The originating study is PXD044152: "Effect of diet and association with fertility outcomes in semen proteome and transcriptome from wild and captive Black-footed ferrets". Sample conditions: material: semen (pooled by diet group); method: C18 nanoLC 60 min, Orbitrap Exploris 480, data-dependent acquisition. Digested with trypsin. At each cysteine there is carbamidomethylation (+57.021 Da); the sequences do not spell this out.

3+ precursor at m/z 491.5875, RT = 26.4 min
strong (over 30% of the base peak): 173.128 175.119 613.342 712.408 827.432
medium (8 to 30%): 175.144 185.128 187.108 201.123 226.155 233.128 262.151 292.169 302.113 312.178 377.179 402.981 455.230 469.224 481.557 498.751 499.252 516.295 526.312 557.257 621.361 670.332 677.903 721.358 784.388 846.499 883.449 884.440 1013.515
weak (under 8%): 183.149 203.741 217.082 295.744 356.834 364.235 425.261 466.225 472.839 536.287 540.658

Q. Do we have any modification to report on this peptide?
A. No, none to report.

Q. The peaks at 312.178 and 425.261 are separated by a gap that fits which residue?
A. Measured gap 113.083 versus residue mass 113.084: a match to leucine or isoleucine (L/I).

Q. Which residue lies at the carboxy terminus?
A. The residue is arginine (R).

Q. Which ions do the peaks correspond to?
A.
y1 +R 175.119
y2 +H 312.178
y3 +L 425.261
y4 +T 526.312
y5 +S 613.342
y6 +V 712.408
y7 +D 827.432
y8 +W 1013.515
b2 +SL 201.123
y8-NH3^2+ 498.751
a2 173.128
internal VS 187.108
internal WD 302.113
y8-NH3^2+ 13C 499.252

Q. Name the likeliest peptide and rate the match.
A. SLTGTWDVSTLHR
Posterior probability: 99%

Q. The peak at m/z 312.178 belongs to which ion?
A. The ion y2 accounts for m/z 312.178: the last 2 residues (HR), charge 1+.

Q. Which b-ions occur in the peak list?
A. b2.

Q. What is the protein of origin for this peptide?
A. Alpha-mannosidase (LOC101671390, A0A8U0S118, Mustela putorius), residues 933 to 945 (shared; other genes: 1).